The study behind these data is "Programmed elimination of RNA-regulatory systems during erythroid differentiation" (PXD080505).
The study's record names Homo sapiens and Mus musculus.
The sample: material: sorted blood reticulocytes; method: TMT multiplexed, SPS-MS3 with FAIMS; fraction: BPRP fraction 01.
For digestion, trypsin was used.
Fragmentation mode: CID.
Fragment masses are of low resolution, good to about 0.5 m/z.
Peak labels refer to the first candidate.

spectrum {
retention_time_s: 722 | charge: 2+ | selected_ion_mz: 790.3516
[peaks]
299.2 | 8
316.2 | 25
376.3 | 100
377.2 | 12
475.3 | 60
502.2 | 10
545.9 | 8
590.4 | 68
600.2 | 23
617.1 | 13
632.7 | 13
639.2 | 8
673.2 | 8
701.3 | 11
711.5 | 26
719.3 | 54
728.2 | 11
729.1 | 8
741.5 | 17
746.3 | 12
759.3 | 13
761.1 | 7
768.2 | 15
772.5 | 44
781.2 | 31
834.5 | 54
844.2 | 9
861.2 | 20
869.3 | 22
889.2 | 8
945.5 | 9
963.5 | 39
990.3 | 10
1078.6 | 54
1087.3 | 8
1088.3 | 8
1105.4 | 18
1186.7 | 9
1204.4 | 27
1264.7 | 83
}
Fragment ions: 376.3 = y1 +K[TMT6plex]; 475.3 = y2 +V; 590.4 = y3 +D; 719.3 = y4 +E; 834.5 = y5 +D; 963.5 = y6 +E; 1078.6 = y7 +D; 1264.7 = y9 +GE; 316.2 = b2 +WE; 502.2 = b4 +GE; 746.3 = b6 +DE; 861.2 = b7 +D; 990.3 = b8 +E; 1105.4 = b9 +D; 1204.4 = b10 +V; 945.5 = y6-H2O; 299.2 = b2-NH3; 728.2 = b6-H2O; 781.2 = parent-H2O++; 377.2 = y1 M+1
Hits: {"WEGEDEDEDVK[TMT6plex]": "high, 99%"}
Chemical formula: C64[13C]4H99N14[15N]O28
Mass error: -0.1 ppm
Matched intensity: 72%
Bond coverage: 8 of 10
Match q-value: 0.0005